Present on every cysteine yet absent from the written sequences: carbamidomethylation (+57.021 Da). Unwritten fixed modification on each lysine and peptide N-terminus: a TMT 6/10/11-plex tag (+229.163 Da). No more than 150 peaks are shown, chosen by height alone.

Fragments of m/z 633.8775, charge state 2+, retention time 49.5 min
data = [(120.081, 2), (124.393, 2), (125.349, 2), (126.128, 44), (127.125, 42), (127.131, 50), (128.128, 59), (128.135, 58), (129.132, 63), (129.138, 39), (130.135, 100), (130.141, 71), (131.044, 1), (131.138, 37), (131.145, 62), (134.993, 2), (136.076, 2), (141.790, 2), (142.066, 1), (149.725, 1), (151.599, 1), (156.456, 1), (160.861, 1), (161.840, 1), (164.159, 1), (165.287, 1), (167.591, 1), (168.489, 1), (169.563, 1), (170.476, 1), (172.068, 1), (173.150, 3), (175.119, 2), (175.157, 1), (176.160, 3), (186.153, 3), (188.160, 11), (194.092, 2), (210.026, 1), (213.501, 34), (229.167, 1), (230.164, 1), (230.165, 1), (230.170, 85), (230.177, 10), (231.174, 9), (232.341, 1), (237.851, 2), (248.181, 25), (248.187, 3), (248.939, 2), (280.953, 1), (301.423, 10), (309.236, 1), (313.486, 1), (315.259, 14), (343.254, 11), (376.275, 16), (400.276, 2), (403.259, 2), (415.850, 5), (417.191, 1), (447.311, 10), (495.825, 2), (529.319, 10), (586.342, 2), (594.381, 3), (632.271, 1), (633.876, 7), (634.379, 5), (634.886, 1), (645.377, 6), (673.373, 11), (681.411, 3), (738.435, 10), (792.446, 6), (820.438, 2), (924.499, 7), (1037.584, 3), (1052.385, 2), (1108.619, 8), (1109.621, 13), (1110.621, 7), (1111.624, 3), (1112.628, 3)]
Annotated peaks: y1+ +K (376.275) | y2+ +A (447.311) | y3+ +F (594.381) | y4+ +S (681.411) | y5+ +G (738.435) | y7+ +GE (924.499) | b1+ +L (343.254) | b2+ +G (400.276) | b3+ +E (529.319) | b4+ +G (586.342) | b5+ +S (673.373) | b6+ +F (820.438) | a1+ (315.259) | a5+ (645.377) | a6+ (792.446) | parent++ (633.876) | immonium F (120.081) | cleaved tag (230.170) | tag reporter (126.128) | tag reporter (127.125) | tag reporter (127.131) | tag reporter (128.128) | tag reporter (128.135) | tag reporter (129.132) | tag reporter (129.138) | tag reporter (130.135) | tag reporter (130.141) | tag reporter (131.138) | tag reporter (131.145) | cleaved tag 13C (231.174) | parent++ 13C (634.379) | parent++ 13C2 (634.886)
Interpretation: LGEGSFAK
P(correct): 99%
Other possibilities: -
Calculated monoisotopic mass: 1265.7385 Da
Intensity explained: 81%
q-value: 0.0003
Protein's organism: Mus musculus
Neutral mass: 1265.740 Da

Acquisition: The specimen is from Mus musculus. Hippocampus extracted with RIPA; insoluble pellet in 8 M urea/2% SDS, in-gel digestion, TMT labeling, basic pH RP-HPLC into 80 fractions, 2.5 h C18 nanoLC gradient, Q Exactive HF data-dependent MS/MS. Experimental condition: run type: fraction series; material: hippocampus; time: 12 months of age; extract: RIPA-insoluble fraction (8 M urea, 2% SDS); tmt mix: wild type and N40K transgenic; fraction: 15. The digesting enzyme was trypsin. Setup: Q Exactive HF, HCD.